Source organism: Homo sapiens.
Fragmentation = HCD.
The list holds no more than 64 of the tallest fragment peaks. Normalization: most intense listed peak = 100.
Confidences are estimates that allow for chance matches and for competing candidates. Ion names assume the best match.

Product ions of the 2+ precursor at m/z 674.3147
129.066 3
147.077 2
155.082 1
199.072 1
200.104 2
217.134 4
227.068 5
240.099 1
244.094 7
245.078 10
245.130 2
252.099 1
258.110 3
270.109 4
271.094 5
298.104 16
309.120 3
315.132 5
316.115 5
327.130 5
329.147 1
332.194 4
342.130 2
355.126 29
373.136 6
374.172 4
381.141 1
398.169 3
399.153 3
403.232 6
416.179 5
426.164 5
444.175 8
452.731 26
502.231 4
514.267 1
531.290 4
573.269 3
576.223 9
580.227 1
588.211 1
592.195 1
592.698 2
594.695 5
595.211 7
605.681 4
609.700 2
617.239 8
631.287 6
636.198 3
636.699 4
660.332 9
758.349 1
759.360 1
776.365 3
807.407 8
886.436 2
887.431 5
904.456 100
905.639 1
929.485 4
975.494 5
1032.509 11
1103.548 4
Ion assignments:
int(AG) 129.066
int(QA) 200.104
int(PF-CO) 217.134
b2-H2O 227.068
int(EQ-H2O) 240.099
int(DAG) 244.094
b2 245.078
int(PF) 245.130
int(EQ) 258.110
b3-H2O 298.104
int(DAGA) 315.132
b3 316.115
int(EQA) 329.147
y3 332.194
b4-H2O 355.126
b4 373.136
int(PFE) 374.172
y4 403.232
a5 416.179
b5-H2O 426.164
b5 444.175
y8^2+ 452.731
int(PFEQ) 502.231
y5-NH3 514.267
y5 531.290
int(PFEQA) 573.269
y6 660.332
y7 807.407
y8-H2O 886.436
y8-NH3 887.431
y8 904.456
y9 975.494
y10 1032.509
y11 1103.548
Match: EDAGAPFEQAGQK
Assignment confidence: 99%
Modifications: none
Molecular formula: C57H86N16O22
Mass error: +3.4 ppm
Explained intensity: 77%
Bond coverage: 9 of 12
From protein: Epidermal growth factor receptor kinase substrate 8-like protein 2 (EPS8L2, Q9H6S3)
Residues: 552-564